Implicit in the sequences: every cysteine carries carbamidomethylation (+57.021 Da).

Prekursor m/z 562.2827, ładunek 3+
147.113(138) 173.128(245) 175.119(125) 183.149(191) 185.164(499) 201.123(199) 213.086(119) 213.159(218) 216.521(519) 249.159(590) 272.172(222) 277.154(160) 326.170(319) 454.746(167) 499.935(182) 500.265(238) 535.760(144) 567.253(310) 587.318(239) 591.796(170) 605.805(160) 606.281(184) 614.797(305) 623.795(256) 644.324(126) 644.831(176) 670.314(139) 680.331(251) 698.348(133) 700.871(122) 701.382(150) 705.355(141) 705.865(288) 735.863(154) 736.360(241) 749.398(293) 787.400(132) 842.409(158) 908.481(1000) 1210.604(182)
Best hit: DPLLLSGTHVM[+15.9949]EGSGR (90%)
PTMs: oxidation on M11 | Mass error: +0.7 ppm | Bond coverage: 5 of 15
Matched peaks:
ion	m/z
y1	175.119
b2	213.086
b3	326.170
y11 2+	567.253
y12-CH4SO 2+	591.796
y12 2+	623.795
y13 2+	680.331

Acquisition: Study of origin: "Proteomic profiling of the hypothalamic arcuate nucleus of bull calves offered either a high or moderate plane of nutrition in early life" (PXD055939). The sample material stems from Bos taurus. Recorded for this sample: material: hypothalamic arcuate nucleus. Digested with trypsin. Mass spectrometer Q Exactive HF, fragmentation HCD.